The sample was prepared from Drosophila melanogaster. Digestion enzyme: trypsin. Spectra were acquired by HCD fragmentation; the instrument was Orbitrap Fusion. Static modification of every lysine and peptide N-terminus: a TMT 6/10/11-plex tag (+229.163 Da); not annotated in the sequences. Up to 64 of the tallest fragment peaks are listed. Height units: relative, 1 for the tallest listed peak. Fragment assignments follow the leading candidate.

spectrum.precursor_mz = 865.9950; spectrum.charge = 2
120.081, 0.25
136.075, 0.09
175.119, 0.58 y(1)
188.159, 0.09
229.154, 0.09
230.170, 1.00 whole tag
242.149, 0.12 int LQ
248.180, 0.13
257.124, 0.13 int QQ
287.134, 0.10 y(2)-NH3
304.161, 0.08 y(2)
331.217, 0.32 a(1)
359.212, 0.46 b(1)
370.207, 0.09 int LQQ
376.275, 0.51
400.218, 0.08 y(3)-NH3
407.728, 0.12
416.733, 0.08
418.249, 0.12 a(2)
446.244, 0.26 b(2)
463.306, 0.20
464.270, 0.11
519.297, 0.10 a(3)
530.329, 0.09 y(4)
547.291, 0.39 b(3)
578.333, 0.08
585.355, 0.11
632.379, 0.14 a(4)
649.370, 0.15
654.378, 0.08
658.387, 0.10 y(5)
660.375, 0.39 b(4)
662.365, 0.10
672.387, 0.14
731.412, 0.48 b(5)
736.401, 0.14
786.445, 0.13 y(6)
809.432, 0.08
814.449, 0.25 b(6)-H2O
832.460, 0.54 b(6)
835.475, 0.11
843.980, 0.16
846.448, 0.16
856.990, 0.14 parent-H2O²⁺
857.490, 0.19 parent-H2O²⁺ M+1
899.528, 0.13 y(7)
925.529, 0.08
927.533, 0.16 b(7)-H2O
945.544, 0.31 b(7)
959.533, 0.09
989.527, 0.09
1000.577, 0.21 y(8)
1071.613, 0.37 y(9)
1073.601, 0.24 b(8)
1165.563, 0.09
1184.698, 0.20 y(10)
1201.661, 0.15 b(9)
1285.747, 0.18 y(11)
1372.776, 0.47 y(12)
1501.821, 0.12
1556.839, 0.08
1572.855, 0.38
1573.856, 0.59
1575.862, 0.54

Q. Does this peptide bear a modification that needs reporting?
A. Nope.

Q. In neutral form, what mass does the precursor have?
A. 1729.975 Da, which is the difference m/z − 1.00728 multiplied by 2.

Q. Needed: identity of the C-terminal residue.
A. Arginine, written R.

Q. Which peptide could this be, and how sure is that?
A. {"ESTLATLQQLLER": "99%"}

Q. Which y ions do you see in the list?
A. y1, y2, y4, y5, y6, y7, y8, y9, y10, y11 and y12.

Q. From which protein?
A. Holocarboxylase synthetase, isoform C (Hcs, A0A0B4LGM5), residues 468 to 480.

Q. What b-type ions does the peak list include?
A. b1, b2, b3, b4, b5, b6, b7, b8 and b9.

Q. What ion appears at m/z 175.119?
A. The signal at m/z 175.119 corresponds to y(1), namely the last residue (R), charge 1+.